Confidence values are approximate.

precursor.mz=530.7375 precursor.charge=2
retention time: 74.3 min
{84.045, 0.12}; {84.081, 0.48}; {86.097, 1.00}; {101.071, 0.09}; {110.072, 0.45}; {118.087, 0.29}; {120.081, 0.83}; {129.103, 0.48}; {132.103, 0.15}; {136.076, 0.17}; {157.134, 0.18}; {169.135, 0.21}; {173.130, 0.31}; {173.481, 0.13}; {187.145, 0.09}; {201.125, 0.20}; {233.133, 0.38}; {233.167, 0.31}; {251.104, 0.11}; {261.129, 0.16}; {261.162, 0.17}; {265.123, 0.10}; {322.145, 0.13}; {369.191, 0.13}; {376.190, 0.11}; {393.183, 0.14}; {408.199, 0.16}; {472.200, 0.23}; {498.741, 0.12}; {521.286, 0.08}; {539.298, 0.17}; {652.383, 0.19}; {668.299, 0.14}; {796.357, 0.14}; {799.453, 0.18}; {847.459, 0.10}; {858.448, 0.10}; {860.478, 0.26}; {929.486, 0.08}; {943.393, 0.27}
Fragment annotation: y1 at 118.087, y2 at 265.123, y3 at 322.145, y4 at 393.183, b2 at 261.162, b3 at 376.190, b5 at 668.299, b7 at 796.357, b8 at 943.393, y2-CH4SO at 201.125, a2 at 233.167, parent-CH4SO(2+) at 498.741, immonium E-H2O at 84.045, immonium L/I at 86.097, immonium F at 120.081, immonium Y at 136.076
Proposed peptides:
* FLDYEAGM[Oxidation]V	firm
Modified residues: oxidation on M8 | Formula: C48H69N9O16S | Error: +2.0 ppm | Matched intensity: 47% | Backbone bonds with an ion: 6 of 8 | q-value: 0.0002 | Protein: E3 ubiquitin-protein ligase TRIM21 (TRIM21, P19474) | Order not shown by the fragments: F1-L2, Y4-E5
Probably co-isolated: M[Oxidation]LFLGLHNV (2+), giving b2 at 261.129, y3 at 369.191, b3 at 408.199, b4 at 521.286, y5 at 539.298, y6 at 652.383, y7 at 799.453

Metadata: Species sampled: Homo sapiens. Sample conditions: run type: fraction series; strain: SK-N-MC expressing HLA-A*02:01; material: cells; health: Ewing sarcoma; treatment: interferon gamma; dose: 100 IU/mL; time: 24 h; extract: HLA class I peptides (bb7.2 immunoprecipitation); fraction: 3. A protease was not used on the sample before the peptides were measured. Acquisition details: instrument Orbitrap Fusion, fragmentation HCD.